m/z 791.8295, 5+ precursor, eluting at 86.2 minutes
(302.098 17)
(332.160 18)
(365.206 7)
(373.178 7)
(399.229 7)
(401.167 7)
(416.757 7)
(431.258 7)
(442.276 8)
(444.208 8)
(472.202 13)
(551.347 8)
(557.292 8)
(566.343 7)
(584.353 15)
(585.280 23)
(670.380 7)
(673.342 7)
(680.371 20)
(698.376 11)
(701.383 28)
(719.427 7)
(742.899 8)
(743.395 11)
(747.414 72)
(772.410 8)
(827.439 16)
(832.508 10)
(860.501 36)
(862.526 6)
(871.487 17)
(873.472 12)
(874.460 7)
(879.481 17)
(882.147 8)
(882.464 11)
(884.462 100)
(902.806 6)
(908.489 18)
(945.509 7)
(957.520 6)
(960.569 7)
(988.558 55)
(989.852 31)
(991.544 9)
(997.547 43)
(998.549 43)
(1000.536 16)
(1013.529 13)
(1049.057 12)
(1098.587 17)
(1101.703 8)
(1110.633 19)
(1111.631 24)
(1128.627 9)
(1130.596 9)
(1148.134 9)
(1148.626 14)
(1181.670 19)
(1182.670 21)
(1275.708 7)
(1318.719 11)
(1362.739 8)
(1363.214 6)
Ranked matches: {"VRNLTYLQPFSPMLVVAHTNDVALFKEGLPASDAIK": "strong"}
PTMs: none
Elemental formula: C181H288N46O51S
Monoisotopic mass: 3954.1077 Da
Mass error: +0.9 ppm
Explained intensity: 50%
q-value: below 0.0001
Organism: Ectocarpus siliculosus
Order not fixed by the main ion series: V1-T5, P12-L14, H18-L24, G28-L29, P30-K36
Marked peaks:
(302.098 17) none
(332.160 18) internal-PFS
(365.206 7) b6-H2O²⁺
(373.178 7) none
(399.229 7) y8-NH3²⁺
(401.167 7) none
(416.757 7) none
(431.258 7) none
(442.276 8) none
(444.208 8) none
(472.202 13) none
(551.347 8) none
(557.292 8) none
(566.343 7) b5-H2O
(584.353 15) b5
(585.280 23) none
(670.380 7) none
(673.342 7) internal-PFSPML
(680.371 20) none
(698.376 11) none
(701.383 28) y7
(719.427 7) a6
(742.899 8) none
(743.395 11) none
(747.414 72) b6
(772.410 8) none
(827.439 16) none
(832.508 10) a7
(860.501 36) b7
(862.526 6) none
(871.487 17) y9
(873.472 12) none
(874.460 7) none
(879.481 17) y25³⁺
(882.147 8) none
(882.464 11) none
(884.462 100) none
(902.806 6) none
(908.489 18) y26³⁺
(945.509 7) none
(957.520 6) y27³⁺
(960.569 7) a8
(988.558 55) b8
(989.852 31) y28³⁺
(991.544 9) none
(997.547 43) none
(998.549 43) none
(1000.536 16) y10
(1013.529 13) y19²⁺
(1049.057 12) y20²⁺
(1098.587 17) y21²⁺
(1101.703 8) none
(1110.633 19) y11-H2O
(1111.631 24) y11-H2O M+1
(1128.627 9) y11
(1130.596 9) none
(1148.134 9) y22²⁺
(1148.626 14) y22²⁺ M+1
(1181.670 19) none
(1182.670 21) none
(1275.708 7) y12
(1318.719 11) y25²⁺
(1362.739 8) none
(1363.214 6) none

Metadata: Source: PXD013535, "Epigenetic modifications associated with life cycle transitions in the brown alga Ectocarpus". Species of origin: Ectocarpus siliculosus. The sample: strain: Ec32; material: histones from isolated nuclei; extract: acid-extracted histones, SDS-PAGE gel band, protease digest. Proteolysis was carried out with trypsin. For these measurements the instrument was Q Exactive HF-X and fragmentation was done by HCD.